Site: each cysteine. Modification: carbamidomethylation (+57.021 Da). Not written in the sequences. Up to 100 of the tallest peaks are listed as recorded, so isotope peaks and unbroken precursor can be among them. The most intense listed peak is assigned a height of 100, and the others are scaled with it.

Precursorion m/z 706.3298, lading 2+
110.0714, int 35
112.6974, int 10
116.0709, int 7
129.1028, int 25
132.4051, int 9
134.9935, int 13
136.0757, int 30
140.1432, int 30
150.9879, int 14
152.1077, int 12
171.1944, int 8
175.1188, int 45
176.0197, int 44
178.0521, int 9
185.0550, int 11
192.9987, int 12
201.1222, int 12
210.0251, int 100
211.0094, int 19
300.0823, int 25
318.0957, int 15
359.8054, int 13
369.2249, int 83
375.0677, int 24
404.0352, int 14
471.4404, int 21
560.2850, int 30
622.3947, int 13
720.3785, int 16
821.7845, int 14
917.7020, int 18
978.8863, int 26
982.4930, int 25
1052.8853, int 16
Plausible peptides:
1) DSDINFDVHPPR	high, 90%
Modified residues: none
Elemental formula: C61H90N18O21
Matched intensity: 29%
Order not shown by the fragments: D1-D3, I4-F6, D7-H9
Annotated peaks:
* 110.0714 = imm(H)
* 175.1188 = y1
* 185.0550 = b2-H2O
* 300.0823 = b3-H2O
* 318.0957 = b3
* 369.2249 = y3
* 720.3785 = y6

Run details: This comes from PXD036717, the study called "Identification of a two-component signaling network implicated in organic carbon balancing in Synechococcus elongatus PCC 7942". Species sampled: Synechococcus elongatus PCC 7942 = FACHB-805. Proteins were digested with trypsin. Instrument: Q Exactive. Fragments with a clear isotope pattern were recalculated as singly charged ions.